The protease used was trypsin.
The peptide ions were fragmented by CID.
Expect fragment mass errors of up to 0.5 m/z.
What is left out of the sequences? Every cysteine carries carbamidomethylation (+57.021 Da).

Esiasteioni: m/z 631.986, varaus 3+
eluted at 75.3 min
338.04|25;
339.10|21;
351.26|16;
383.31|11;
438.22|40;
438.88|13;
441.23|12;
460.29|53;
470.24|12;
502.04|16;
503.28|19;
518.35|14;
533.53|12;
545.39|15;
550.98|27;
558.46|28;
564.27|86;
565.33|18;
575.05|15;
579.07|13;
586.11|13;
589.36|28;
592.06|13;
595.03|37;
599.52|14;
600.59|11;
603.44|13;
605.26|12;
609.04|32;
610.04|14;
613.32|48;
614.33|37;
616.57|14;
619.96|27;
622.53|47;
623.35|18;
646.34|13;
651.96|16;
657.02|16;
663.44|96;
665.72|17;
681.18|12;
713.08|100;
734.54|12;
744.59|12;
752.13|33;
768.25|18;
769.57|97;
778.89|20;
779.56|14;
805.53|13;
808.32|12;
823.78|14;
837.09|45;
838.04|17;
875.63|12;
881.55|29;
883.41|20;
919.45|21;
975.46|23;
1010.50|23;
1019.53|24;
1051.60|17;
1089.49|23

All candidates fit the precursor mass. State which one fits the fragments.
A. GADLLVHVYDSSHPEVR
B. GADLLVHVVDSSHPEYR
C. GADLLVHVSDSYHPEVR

(B)

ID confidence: secure, 99%
Fragment matches: y12(2+) 713.08; y13(2+) 769.57; y11(2+) 663.44; y4 564.27; y16(3+) 613.32; y7(2+) 438.22; y10(2+) 595.03; y2 338.04; b10 1019.53; y9 1089.49; y15(2+) 883.41; b15(2+) 778.89; y4 iso1 565.33; b8 805.53; b5 470.24